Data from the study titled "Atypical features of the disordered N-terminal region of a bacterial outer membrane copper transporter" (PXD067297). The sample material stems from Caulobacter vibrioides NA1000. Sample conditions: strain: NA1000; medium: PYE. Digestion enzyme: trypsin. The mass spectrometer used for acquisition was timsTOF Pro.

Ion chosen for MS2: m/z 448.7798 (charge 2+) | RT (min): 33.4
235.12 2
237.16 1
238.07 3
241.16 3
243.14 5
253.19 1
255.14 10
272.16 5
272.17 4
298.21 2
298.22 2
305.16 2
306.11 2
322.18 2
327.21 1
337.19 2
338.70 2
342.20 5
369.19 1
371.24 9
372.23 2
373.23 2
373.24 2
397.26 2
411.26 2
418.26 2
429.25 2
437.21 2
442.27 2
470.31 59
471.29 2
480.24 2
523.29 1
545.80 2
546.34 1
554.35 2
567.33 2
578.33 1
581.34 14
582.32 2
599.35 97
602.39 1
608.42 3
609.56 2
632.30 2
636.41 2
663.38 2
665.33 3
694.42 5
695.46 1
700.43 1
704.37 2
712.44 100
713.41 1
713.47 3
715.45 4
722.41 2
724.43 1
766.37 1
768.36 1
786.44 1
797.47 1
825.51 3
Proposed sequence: AILEVVPR
Confidence in the match: high, 99%
PTMs: none
Matched intensity: 75%
Backbone bonds with an ion: 6 of 7
Species: Caulobacter vibrioides
Order not shown by the fragments: P7-R8
Explained peaks: {"272.17": "y(2)", "371.24": "y(3)", "470.31": "y(4)", "599.35": "y(5)", "712.44": "y(6)", "825.51": "y(7)", "298.21": "b(3)", "255.14": "y(2)-NH3", "581.34": "y(5)-H2O", "582.32": "y(5)-NH3", "694.42": "y(6)-H2O", "342.20": "internal-LEV"}